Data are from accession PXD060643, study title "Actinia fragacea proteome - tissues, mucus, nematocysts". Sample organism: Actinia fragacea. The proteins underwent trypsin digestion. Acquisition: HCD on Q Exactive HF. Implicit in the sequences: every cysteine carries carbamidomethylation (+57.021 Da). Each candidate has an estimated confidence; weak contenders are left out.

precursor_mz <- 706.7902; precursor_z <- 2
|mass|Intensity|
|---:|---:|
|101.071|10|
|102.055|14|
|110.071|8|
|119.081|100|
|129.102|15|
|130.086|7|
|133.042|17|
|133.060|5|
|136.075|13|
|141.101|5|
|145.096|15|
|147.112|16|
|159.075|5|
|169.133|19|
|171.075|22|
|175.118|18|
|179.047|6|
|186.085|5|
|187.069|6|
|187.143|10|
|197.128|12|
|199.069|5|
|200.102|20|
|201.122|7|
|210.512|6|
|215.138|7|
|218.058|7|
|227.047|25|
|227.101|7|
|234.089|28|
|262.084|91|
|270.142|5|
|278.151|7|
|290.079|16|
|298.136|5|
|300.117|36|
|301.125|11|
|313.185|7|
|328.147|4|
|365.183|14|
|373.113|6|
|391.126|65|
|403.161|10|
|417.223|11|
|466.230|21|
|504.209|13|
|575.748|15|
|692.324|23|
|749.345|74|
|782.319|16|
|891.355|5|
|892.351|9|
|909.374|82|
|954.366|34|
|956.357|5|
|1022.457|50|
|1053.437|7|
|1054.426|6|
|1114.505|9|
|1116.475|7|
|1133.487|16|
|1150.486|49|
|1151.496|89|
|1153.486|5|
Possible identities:
* TCELCGPETSMK: 99%
PTMs: only the fixed ones
Elemental formula: C55H93N15O22S3
Precursor mass error: -8.7 ppm
Matched intensity: 55%
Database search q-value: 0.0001
From protein: Uncharacterized protein LOC116291117 (LOC116291117, A0A6P8HCD2)
Protein positions: 1165-1176
Precursor neutral mass: 1411.566 Da
Residues whose order the peaks leave open: T1-C2, P7-E8
What each peak is:
102.055,imm. E
129.102,y1-H2O+
130.086,y1-NH3+
133.042,imm. C(cam)
147.112,y1+
218.058,CG internal
227.101,PE internal
234.089,a2+
262.084,b2+
278.151,y2+
290.079,CE internal
328.147,PET internal
365.183,y3+
373.113,b3-H2O+
391.126,b3+
403.161,CEL internal
466.230,y4+
504.209,b4+
692.324,y6+
749.345,y7+
892.351,y8-NH3+
909.374,y8+
1022.457,y9+
1133.487,y10-H2O+
1151.496,y10+